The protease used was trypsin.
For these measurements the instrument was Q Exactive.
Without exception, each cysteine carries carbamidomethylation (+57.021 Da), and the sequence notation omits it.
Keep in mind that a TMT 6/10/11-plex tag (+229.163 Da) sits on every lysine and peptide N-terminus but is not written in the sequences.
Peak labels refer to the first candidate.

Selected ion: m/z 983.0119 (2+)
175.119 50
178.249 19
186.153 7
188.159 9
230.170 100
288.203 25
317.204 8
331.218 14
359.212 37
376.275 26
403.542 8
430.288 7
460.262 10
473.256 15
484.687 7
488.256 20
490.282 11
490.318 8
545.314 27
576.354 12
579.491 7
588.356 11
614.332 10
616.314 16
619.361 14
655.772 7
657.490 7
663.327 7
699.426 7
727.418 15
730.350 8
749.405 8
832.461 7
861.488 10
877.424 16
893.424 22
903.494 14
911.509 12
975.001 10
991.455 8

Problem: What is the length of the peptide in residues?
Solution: Residues: 13.

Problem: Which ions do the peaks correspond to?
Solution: 376.275 = y1 +K, 490.318 = y2 +N, 619.361 = y3 +E, 861.488 = y5 +LE, 359.212 = b1 +E, 488.256 = b2 +E, 616.314 = b3 +Q, 730.350 = b4 +N, 991.455 = b7 +SSS, 331.218 = a1, 460.262 = a2, 230.170 = tag ion

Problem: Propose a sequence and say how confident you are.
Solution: EEQNSSSLLEENK, probability 0.99